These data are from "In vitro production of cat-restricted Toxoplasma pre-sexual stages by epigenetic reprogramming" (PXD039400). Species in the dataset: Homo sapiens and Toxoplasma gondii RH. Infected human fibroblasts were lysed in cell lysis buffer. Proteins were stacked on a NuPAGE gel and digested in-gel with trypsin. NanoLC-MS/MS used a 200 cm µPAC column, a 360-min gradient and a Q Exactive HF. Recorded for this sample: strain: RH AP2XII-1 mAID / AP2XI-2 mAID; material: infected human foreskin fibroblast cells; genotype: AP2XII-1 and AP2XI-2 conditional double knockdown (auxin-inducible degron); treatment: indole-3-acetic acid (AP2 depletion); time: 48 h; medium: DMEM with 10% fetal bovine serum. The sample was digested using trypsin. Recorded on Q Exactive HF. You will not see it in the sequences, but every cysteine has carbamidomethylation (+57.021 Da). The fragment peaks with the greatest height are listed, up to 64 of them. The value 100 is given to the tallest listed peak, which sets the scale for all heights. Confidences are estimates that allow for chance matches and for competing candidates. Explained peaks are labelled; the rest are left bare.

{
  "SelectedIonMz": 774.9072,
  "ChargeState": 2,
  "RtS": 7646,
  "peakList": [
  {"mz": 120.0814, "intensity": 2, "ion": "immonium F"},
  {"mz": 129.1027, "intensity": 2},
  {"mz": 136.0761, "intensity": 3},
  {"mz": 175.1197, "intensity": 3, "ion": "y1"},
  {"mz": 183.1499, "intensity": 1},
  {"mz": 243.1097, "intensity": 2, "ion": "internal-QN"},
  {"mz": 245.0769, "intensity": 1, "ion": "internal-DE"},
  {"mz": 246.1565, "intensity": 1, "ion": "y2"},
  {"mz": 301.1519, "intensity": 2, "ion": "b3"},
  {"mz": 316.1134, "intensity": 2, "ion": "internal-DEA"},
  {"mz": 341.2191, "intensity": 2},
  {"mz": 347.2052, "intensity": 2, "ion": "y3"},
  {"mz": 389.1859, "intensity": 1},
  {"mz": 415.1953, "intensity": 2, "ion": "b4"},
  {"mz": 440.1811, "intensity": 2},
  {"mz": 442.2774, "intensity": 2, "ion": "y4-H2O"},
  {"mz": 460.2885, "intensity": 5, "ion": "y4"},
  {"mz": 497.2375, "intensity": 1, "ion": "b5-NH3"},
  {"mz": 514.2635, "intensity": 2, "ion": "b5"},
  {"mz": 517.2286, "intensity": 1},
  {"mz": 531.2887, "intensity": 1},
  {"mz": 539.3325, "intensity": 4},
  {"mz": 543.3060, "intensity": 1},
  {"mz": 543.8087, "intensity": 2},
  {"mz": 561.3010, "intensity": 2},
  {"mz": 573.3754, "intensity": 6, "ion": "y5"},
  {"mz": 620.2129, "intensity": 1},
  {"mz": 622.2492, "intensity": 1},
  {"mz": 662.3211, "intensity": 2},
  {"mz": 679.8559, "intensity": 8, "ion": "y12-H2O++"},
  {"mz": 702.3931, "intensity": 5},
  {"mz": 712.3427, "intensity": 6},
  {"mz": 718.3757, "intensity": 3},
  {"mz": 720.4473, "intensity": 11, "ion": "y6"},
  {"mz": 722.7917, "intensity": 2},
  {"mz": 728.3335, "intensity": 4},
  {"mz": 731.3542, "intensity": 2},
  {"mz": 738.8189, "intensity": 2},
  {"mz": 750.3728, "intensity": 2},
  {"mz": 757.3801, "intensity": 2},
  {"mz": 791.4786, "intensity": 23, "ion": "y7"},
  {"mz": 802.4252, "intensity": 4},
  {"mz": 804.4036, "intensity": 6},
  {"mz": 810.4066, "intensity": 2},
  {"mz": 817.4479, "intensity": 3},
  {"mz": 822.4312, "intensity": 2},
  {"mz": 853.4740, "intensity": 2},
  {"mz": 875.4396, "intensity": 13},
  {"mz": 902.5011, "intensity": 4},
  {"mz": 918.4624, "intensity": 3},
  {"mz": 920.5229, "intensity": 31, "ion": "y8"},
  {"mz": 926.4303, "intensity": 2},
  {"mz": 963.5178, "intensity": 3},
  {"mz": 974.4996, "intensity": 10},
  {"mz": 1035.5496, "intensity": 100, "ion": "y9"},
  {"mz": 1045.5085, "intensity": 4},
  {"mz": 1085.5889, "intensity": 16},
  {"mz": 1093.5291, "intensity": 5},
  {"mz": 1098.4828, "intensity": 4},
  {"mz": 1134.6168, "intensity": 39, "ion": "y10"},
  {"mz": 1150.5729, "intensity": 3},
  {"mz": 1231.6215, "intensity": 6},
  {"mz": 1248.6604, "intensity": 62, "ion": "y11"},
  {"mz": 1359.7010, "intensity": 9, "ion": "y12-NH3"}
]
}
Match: TAQNVDEAFILTAR
Certainty: 99%
Close rivals: none in contention
Modified residues: none
Molecular formula: C67H109N19O23
Calculated mass: 1547.7944 Da
Share of listed intensity explained: 68%
Cleavages seen: 11 of 13
Source protein: Putative small GTPase Rab2 (BN1205_096060, B9PK50)
Protein positions: 152-165
Observed mass: 1547.800 Da
Residues whose order the peaks leave open: T1-Q3